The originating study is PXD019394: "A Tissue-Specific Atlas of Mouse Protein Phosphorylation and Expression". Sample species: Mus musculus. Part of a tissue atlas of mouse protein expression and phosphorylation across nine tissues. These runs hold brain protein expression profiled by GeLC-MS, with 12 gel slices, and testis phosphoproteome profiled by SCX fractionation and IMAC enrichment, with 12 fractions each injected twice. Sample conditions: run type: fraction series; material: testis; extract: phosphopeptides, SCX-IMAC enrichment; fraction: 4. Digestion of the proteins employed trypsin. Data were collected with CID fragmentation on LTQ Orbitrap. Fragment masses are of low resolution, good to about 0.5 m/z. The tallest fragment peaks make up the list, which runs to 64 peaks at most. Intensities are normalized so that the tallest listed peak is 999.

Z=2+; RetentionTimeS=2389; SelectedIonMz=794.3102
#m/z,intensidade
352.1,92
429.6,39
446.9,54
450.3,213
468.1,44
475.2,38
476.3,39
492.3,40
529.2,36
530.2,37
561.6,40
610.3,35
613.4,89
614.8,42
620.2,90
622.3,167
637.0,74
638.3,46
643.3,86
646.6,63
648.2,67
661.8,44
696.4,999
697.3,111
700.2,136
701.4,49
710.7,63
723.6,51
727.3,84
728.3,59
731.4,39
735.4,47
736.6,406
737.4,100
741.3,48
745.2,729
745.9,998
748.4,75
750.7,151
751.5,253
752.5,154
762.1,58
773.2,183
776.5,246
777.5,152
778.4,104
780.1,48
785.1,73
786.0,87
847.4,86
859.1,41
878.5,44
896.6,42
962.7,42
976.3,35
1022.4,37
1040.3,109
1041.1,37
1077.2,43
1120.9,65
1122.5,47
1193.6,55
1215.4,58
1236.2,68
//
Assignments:
450.3  y4
613.4  y5 +Y
700.2  y6 +S
847.4  y7 +F
352.1  b3 +S(ph)LA
741.3  b6 +DC(cam)N
529.2  b5-H3PO4
643.3  b6-H3PO4
1040.3  b9-H3PO4
745.2  prec-H3PO4++
701.4  y6 M+1
Proposed peptide: S(ph)LADC(cam)NFSYTSSR, probability 99%
Theoretical neutral mass: 1586.6072 Da
Explained intensity: 21%
Bonds covered: 5 of 12
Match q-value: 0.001
Order not fixed by the main ion series: S1-A3, D4-N6, T10-R13